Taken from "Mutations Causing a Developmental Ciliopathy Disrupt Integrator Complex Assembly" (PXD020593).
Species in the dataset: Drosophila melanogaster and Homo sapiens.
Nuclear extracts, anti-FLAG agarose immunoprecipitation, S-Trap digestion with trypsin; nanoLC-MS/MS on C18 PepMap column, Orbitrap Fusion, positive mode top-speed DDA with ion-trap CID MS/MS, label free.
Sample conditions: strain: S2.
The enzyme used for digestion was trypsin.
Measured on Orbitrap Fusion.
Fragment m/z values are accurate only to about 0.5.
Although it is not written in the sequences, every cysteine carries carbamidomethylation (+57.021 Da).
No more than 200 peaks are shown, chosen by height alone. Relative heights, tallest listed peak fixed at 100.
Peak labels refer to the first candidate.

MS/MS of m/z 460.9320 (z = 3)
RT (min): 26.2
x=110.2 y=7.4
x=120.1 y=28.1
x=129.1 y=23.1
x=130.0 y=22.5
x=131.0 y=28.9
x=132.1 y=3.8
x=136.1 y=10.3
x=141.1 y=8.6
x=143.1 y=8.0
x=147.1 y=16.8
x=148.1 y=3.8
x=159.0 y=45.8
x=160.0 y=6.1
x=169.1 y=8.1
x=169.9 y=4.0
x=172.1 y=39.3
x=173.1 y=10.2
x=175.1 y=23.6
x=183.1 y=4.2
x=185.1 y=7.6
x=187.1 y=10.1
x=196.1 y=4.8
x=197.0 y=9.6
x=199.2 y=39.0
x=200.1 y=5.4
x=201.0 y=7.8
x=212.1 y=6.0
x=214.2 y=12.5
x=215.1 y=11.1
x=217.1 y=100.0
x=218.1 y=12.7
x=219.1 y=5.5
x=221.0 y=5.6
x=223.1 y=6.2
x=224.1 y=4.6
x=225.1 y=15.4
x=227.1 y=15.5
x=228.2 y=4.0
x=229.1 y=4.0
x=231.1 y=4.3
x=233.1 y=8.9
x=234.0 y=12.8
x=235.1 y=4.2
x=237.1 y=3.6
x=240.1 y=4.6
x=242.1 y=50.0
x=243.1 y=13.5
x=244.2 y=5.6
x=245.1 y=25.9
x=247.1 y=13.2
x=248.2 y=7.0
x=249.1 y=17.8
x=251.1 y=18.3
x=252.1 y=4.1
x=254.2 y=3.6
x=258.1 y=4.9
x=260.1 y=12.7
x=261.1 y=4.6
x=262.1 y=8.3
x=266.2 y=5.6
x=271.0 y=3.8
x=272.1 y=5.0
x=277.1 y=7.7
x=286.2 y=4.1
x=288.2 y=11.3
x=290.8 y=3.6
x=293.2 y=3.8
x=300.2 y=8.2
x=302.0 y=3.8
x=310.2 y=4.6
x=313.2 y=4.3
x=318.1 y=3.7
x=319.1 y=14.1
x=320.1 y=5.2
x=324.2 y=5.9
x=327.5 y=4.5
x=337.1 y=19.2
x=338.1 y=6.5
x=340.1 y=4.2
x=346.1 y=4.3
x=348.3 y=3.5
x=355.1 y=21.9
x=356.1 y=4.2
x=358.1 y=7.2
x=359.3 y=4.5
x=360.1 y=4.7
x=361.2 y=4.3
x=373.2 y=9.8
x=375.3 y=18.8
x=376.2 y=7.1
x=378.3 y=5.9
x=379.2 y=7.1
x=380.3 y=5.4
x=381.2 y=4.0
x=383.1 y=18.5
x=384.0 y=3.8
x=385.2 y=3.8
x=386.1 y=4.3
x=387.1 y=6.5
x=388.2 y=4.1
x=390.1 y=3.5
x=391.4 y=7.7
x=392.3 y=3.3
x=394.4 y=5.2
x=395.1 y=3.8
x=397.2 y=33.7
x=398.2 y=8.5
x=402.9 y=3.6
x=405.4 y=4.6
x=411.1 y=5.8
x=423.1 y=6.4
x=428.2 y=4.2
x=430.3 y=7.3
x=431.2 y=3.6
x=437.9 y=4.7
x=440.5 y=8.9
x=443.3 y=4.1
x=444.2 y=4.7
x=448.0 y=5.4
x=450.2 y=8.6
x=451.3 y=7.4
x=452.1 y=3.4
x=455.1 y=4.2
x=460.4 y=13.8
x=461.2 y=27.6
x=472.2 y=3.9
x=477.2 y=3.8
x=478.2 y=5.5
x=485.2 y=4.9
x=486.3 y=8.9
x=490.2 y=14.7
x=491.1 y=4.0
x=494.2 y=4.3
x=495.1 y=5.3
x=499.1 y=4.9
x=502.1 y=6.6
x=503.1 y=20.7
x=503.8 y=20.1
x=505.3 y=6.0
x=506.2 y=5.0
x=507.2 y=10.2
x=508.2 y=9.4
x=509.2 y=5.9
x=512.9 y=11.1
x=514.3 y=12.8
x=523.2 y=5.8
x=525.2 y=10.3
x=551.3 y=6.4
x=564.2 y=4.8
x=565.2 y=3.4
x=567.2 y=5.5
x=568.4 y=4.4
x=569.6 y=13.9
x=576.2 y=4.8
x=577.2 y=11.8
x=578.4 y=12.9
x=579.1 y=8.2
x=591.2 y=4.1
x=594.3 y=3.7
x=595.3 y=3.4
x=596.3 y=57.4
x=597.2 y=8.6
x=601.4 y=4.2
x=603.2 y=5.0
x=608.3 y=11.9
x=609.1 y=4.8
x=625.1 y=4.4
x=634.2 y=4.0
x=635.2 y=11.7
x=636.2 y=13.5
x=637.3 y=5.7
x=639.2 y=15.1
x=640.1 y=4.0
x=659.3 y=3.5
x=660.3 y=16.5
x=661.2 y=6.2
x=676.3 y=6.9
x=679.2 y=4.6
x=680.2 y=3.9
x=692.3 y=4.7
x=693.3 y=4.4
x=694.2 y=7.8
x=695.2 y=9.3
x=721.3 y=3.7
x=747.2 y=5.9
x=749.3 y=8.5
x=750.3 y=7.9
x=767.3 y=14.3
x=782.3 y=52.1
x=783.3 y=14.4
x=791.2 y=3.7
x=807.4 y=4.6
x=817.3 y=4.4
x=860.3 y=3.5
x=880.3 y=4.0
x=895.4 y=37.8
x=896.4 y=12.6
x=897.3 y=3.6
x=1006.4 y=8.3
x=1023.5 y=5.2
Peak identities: 147.1 = y1, 260.1 = y2, 397.2 = y3, 199.2 = y3^2+, 525.2 = y4, 596.3 = y5, 782.3 = y6, 895.4 = y7, 1023.5 = y8, 245.1 = b2, 358.1 = b3, 486.3 = b4, 300.2 = b5^2+, 242.1 = y2-H2O, 507.2 = y4-H2O, 227.1 = b2-H2O, 217.1 = a2, 159.0 = W immonium, 398.2 = y3 13C, 597.2 = y5 13C, 783.3 = y6 13C, 896.4 = y7 13C
Candidates, best first:
1) MLLQLWAQHLK, probability 99%
Formula: C65H105N17O14S
Calculated mass: 1379.7748 Da
Precursor error: -0.4 ppm
Explained intensity: 29%
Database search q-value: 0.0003
Protein: LD20590p (vers, Q9VTT2)